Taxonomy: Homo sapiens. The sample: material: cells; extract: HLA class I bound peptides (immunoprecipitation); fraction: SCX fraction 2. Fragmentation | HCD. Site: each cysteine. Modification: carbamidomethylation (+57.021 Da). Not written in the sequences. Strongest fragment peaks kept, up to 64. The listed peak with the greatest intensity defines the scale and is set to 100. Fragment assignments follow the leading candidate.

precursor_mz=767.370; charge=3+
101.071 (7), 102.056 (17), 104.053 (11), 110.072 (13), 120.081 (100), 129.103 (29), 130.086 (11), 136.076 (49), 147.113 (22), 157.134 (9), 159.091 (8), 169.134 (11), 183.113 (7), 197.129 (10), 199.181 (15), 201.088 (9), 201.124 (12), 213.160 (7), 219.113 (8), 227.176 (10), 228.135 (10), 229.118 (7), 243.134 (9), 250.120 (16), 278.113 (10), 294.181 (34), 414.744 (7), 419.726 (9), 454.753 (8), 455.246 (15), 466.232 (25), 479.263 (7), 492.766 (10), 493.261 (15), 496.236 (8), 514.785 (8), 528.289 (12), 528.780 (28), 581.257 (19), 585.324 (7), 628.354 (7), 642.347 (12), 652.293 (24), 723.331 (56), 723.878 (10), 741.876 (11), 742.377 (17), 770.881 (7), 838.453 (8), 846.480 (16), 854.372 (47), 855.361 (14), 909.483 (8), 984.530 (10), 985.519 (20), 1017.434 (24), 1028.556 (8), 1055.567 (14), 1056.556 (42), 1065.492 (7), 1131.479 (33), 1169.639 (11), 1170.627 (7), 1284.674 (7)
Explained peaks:
y1 +K 147.113
y2 +F 294.181
y4 +GD 466.232
y5 +D 581.257
y6 +A 652.293
y7 +A 723.331
y8 +M 854.372
y9 +Y 1017.434
y10 +N 1131.479
b5 628.354
b8 +N(deam)LE 985.519
b8^2 493.261
b9 +A 1056.556
b9^2 528.780
b10 +I 1169.639
b10^2 585.324
b11^2 +N 642.347
b12^2 +Y 723.878
y1-18 129.103
y1-17 130.086
b7-18 838.453
b7-18^2 419.726
a9 1028.556
internal EA 201.088
internal LN(deam)-28 201.124
internal IN 228.135
internal LN(deam) 229.118
internal LE 243.134
internal NY-28 250.120
internal NY 278.113
immonium E 102.056
immonium M 104.053
immonium F 120.081
immonium Y 136.076
Putative peptide: FPNRLN(deam)LEAINYMAADGDFK 80%; FPN(deam)RLNLEAINYMAADGDFK 15%
Localization is not certain.
Protein's organism: Homo sapiens